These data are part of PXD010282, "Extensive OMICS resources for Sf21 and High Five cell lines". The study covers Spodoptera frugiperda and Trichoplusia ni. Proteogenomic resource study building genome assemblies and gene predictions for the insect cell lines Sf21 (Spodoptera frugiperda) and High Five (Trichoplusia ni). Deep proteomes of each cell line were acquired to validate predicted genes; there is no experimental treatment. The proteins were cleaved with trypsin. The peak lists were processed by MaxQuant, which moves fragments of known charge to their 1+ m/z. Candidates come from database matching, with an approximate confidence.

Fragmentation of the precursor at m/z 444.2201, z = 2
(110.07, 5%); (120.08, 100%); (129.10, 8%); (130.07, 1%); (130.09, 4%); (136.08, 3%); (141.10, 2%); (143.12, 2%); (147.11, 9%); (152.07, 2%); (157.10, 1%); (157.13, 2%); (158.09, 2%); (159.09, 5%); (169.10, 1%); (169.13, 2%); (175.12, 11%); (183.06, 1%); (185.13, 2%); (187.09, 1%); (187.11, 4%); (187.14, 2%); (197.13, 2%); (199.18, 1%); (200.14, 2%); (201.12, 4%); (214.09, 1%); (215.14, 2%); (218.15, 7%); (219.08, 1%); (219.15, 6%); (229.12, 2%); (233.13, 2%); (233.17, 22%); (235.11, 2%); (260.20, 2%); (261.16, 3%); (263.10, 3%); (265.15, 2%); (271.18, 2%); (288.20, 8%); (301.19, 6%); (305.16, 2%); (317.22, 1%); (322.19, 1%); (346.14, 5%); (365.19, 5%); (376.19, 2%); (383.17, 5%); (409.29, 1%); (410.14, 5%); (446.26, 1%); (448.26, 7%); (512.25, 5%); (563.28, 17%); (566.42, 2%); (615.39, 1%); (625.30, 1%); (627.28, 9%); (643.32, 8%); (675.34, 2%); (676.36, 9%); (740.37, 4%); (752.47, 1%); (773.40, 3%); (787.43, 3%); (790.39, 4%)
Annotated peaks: 147.11 (y1 +K), 218.15 (y2 +A), 365.19 (y3 +M[+15.9949]), 512.25 (y4 +F), 627.28 (y5 +D), 740.37 (y6 +L), 261.16 (b2 +FL), 376.19 (b3 +D), 129.10 (y1-H2O), 130.09 (y1-NH3), 200.14 (y2-H2O), 201.12 (y2-NH3), 301.19 (y3-CH4SO), 448.26 (y4-CH4SO), 563.28 (y5-CH4SO), 676.36 (y6-CH4SO), 233.17 (a2), 219.08 (internal-M[+15.9949]A), 229.12 (internal-LD), 235.11 (internal-DF-CO), 263.10 (internal-DF), 410.14 (internal-DFM[+15.9949]), 120.08 (imm(F))
Candidate peptides: {"FLDFM[+15.9949]AK": "very strong"}
Modified residues: oxidation on M5 | Molecular formula: C42H62N8O11S | Error: -0.3 ppm | Matched intensity: 66% | Backbone bonds with an ion: 6 of 6 | Order not shown by the fragments: none